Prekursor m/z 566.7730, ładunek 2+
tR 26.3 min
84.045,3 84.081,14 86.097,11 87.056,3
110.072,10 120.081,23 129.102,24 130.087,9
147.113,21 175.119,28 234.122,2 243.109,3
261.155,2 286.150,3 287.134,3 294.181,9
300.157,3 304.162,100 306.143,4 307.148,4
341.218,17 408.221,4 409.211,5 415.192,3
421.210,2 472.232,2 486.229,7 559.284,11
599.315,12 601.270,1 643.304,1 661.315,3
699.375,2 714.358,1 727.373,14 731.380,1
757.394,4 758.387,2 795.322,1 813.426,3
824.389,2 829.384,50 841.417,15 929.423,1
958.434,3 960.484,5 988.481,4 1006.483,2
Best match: WEREIDER
Confidence in the match: 0.98
Mods: none
Chemical formula: C48H73N15O17
Calculated mass: 1131.5309 Da
Share of listed intensity explained: 48%
Bonds covered: 6 of 7
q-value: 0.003
Matched peaks: y(2) (304.162), b(6) (829.384), y(1) (175.119), L/I immonium (86.097), y(6)^2+ (409.211), y(2)-18 (286.150), b(7) (958.434), E-18 immonium (84.045), y(2)-17 (287.134), b(6)^2+ (415.192), y(5) (661.315), b(3) (472.232), y(7)-17 (929.423), b(4) (601.270), b(5) (714.358), y(5)-18 (643.304)

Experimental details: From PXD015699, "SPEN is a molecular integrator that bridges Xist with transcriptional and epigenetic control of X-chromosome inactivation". The origin of the sample is Mus musculus. Sample conditions: material: nuclear extract; extract: GFP-trap immunoprecipitate. The digest was prepared with trypsin. Tandem mass spectra were obtained on Q Exactive HF-X by means of HCD fragmentation.